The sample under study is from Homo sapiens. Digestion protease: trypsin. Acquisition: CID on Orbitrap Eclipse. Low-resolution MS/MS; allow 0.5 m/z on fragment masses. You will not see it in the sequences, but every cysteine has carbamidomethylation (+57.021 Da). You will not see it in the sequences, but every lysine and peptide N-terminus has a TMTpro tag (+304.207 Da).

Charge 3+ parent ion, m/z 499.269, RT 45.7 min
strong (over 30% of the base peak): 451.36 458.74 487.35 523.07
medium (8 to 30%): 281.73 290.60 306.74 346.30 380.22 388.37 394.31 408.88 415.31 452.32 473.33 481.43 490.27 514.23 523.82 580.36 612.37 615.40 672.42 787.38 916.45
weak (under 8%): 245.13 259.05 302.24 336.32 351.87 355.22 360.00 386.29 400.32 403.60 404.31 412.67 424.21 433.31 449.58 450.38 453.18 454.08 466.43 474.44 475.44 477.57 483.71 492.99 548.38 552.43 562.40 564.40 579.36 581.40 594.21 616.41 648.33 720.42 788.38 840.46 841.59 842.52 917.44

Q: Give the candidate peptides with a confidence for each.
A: FYGDEEK
Match confidence: 99%

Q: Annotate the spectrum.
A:
- y1, 451.36
- y2, 580.36
- y6++, 523.07
- b2, 615.40
- b3, 672.42
- b4, 787.38
- b4++, 394.31
- b5, 916.45
- b5++, 458.74
- y1-H2O, 433.31
- y2-H2O, 562.40
- y2 isotope, 581.40
- b2 isotope, 616.41
- b4 isotope, 788.38
- b5 isotope, 917.44

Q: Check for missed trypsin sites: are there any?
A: Missed cleavages: none.

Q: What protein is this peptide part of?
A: Calreticulin (CALR, P27797), residues 56 to 62.